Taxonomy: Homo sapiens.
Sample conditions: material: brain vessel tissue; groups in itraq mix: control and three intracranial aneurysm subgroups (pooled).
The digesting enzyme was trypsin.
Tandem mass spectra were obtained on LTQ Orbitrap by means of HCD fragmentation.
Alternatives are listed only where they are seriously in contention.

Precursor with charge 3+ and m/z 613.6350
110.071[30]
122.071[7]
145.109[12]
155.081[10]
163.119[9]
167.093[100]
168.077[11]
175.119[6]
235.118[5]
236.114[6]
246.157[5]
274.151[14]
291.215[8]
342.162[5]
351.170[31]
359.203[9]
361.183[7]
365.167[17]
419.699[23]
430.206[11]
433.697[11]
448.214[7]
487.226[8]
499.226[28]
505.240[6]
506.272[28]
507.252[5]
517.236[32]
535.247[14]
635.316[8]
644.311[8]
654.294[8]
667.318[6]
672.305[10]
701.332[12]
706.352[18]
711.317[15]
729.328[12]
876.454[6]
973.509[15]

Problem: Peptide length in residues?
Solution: Number of residues: 15.

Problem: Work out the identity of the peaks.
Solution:
y1 +R: 175.119
y3 +PS: 359.203
y4 +F: 506.272
y5 +E: 635.316
y6 +A: 706.352
y8 +GI: 876.454
y9 +P: 973.509
b1 +(+144.10)-E: 274.151
b2 +S: 361.183
b3 +S: 448.214
b4 +S: 535.247
b5 +H(+57.02): 729.328
b5 2+: 365.167
b6 2+ +H: 433.697
b11 2+: 667.318
y11-NH3 2+: 644.311
b3-H2O: 430.206
b4-H2O: 517.236
b5-H2O: 711.317
a1: 246.157
a4: 507.252
a5: 701.332
int PG: 155.081
int HP: 235.118
immonium H: 110.071
whole tag: 145.109

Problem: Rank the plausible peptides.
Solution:
* (+144.10)-ESSSH(+57.02)HPGIAEFPSR | fairly confident
* (+144.10)-ESSSHH(+57.02)PGIAEFPSR | doubtful

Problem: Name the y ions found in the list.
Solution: y1, y3, y4, y5, y6, y8 and y9.

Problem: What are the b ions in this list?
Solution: b1, b2, b3, b4, b5, b6 and b11.

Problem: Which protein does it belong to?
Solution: Fibrinogen alpha chain (FGA, P02671), residues 559 to 573.

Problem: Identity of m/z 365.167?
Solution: m/z 365.167 = b5 2+; the first 5 residues (ESSSH), charge 2+.